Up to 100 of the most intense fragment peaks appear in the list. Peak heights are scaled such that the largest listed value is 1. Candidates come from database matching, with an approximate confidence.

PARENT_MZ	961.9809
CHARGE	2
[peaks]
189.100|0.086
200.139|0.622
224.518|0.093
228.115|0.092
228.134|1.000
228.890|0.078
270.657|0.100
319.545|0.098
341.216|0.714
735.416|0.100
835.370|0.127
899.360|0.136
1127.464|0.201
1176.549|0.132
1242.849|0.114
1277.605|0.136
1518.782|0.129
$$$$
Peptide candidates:
- NIILQTLDLANDM[+15.9949]M[+15.9949]ASK (prob. 90%)
Elemental formula: C80H139N21O29S2
Monoisotopic mass: 1921.9489 Da
Error: -0.9 ppm
Matched intensity: 74%
Bonds covered: 4 of 16
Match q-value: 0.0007
Measured neutral mass: 1921.947 Da
Order not shown by the fragments: N1-I2, L4-L7, D8-L9, A10-K17
Peak identities:
  200.14 a2
  228.13 b2
  341.22 b3
  899.36 y8
  1127.46 y10
  1176.55 y11-CH4SO
  1277.61 y12-CH4SO

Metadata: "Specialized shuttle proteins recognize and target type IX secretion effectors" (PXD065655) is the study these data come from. The sample analysed here came from Flavobacterium johnsoniae. Recorded for this sample: strain: CJ1827 (streptomycin-resistant derivative of ATCC 17061); material: cell lysate; medium: Casitone Yeast Extract (CYE); extract: anti-GFP co-immunoprecipitation after DSSO cross-linking. Enzymatic digestion was performed using trypsin. Mass spectrometer used: Q Exactive Plus. Fragments with a clear isotope pattern were recalculated as singly charged ions.